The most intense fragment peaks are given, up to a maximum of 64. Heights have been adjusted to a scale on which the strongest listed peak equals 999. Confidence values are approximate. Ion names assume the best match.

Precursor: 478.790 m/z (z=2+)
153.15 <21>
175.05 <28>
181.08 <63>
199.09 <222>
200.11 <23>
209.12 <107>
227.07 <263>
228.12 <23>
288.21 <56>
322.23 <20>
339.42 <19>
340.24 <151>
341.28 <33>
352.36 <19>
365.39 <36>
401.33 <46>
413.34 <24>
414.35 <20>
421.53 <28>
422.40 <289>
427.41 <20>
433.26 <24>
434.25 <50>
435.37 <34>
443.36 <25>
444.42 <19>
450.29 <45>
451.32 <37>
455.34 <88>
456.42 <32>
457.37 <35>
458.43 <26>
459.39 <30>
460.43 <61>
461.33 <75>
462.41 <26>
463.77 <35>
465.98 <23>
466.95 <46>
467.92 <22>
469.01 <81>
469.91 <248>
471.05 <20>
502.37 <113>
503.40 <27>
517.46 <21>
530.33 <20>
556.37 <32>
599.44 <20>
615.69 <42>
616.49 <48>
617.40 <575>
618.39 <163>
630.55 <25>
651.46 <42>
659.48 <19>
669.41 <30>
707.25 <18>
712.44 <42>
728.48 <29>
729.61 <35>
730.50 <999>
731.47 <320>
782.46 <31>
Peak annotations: a2 (199.09) | b2-H2O (209.12) | b2 (227.07) | y2 (288.21) | b3-H2O (322.23) | b3 (340.24) | y3 (401.33) | y7^2+ (422.40) | b4 (455.34) | b4 M+1 (456.42) | parent-H2O^2+ (469.91) | y4 (502.37) | y4 M+1 (503.40) | b5 (556.37) | y5 (617.40) | y5 M+1 (618.39) | b6-H2O (651.46) | b6 (669.41) | y6-H2O (712.44) | y6 (730.50) | y6 M+1 (731.47) | b7 (782.46)
Plausible peptides:
1. [Acetyl]-ALLDTLLR	75%
2. other	25%

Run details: The proteins were cleaved with trypsin. The experiment used LTQ Orbitrap Velos as its mass spectrometer. Fragment tolerance: 0.5 m/z.